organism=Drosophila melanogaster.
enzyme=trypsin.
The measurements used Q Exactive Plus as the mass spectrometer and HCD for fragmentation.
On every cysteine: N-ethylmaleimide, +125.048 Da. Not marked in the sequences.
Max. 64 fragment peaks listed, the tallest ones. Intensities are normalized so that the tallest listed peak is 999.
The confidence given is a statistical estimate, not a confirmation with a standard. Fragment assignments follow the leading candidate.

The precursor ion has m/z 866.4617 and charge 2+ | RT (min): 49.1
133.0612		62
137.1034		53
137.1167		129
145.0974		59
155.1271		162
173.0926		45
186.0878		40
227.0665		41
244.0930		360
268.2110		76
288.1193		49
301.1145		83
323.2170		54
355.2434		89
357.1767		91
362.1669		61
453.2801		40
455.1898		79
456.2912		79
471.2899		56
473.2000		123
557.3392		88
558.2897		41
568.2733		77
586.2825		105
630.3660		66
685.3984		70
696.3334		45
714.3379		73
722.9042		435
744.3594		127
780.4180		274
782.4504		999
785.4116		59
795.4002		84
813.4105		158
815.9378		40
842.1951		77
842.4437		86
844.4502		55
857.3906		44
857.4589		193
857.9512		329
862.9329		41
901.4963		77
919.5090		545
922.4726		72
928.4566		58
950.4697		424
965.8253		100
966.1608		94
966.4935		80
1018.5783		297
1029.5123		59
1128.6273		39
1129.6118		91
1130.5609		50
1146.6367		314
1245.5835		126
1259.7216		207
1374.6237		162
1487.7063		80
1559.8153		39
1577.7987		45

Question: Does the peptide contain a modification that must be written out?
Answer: Yes, record a heavy SILAC label on K16.

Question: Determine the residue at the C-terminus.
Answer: Lysine, symbol K.

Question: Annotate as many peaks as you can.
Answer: 155.1271 y(1) +K(+8) | 268.2110 y(2) +L | 355.2434 y(3) +S | 456.2912 y(4) +T | 557.3392 y(5) +T | 685.3984 y(6) +Q | 782.4504 y(7) +P | 919.5090 y(8) +H | 1018.5783 y(9) +V | 1146.6367 y(10) +Q | 1259.7216 y(11) +L | 630.3660 y(11)++ | 722.9042 y(13)++ +GQ | 1559.8153 y(14) +D | 780.4180 y(14)++ | 815.9378 y(15)++ +A | 173.0926 b(2) +TA | 288.1193 b(3) +D | 473.2000 b(5) +GQ | 586.2825 b(6) +L | 714.3379 b(7) +Q | 813.4105 b(8) +V | 950.4697 b(9) +H | 1577.7987 b(15) | 137.1167 y(1)-H2O | 901.4963 y(8)-H2O | 1128.6273 y(10)-H2O | 1129.6118 y(10)-NH3 | 455.1898 b(5)-H2O | 568.2733 b(6)-H2O | 696.3334 b(7)-H2O | 795.4002 b(8)-H2O | 1029.5123 b(10)-H2O | 145.0974 a(2) | 558.2897 a(6) | 785.4116 a(8) | 922.4726 a(9) | 857.4589 precursor-H2O++ | 857.9512 precursor-NH3++ | 186.0878 GQ internal | 244.0930 ADG internal | 301.1145 DGQ internal

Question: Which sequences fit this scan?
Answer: TADGQLQVHPQTTSLK(+8)
Confidence in the match: 99%

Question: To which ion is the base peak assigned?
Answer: The peak at m/z 782.4504 is y(7): the last 7 residues (PQTTSLK), charge 1+.

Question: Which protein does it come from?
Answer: Inositol-3-phosphate synthase (Inos, O97477), residues 37 to 52.